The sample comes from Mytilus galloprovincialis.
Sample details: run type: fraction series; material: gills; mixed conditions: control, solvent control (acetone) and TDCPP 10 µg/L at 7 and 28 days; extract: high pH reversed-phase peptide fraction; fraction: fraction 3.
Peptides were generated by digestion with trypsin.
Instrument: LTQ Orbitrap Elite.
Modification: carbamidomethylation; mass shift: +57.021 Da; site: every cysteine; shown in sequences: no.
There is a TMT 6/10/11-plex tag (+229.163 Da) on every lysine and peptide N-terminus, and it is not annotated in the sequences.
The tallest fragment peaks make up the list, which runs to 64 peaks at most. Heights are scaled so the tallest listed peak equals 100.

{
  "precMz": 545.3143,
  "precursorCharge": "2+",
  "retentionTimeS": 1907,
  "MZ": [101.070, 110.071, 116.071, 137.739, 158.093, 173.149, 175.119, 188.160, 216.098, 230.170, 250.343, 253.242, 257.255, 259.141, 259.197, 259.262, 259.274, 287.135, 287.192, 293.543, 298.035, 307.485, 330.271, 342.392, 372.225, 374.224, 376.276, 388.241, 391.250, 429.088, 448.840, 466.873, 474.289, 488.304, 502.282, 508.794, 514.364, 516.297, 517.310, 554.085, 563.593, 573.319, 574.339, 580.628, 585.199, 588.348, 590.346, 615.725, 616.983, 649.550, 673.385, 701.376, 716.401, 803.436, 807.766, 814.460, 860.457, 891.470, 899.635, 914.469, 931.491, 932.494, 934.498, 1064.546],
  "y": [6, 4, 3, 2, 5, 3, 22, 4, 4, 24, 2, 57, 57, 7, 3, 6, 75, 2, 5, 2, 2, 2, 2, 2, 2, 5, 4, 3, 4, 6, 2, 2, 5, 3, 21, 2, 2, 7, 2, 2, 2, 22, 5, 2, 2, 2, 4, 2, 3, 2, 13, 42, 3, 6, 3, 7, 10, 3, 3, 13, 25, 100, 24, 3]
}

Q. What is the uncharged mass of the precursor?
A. Applying (m/z − 1.00728) × 2 yields 1088.614 Da.

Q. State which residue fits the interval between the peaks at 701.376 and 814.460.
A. Between the peaks lies a gap of 113.084, matching leucine or isoleucine (L/I), for which the residue mass is 113.084.

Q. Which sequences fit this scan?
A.
1) GSQAQLTR 0.99

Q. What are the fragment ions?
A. 101.070 immonium Q, 158.093 y1-NH3, 175.119 y1, 230.170 whole tag, 259.141 y2-NH3, 259.197 a1, 287.135 internal SQA, 287.192 b1, 372.225 y3-NH3, 374.224 b2, 474.289 a3, 502.282 b3, 517.310 y4, 573.319 b4, 588.348 y5, 673.385 a5, 701.376 b5, 716.401 y6, 803.436 y7, 814.460 b6

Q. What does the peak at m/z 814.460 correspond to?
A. m/z 814.460 is due to b6, that is, the first 6 residues (GSQAQL), charge 1+.

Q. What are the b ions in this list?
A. b1, b2, b3, b4, b5 and b6.

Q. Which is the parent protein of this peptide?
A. Myosin VI (MGAL_10B023042, A0A8B6H0Z6), residues 854 to 861.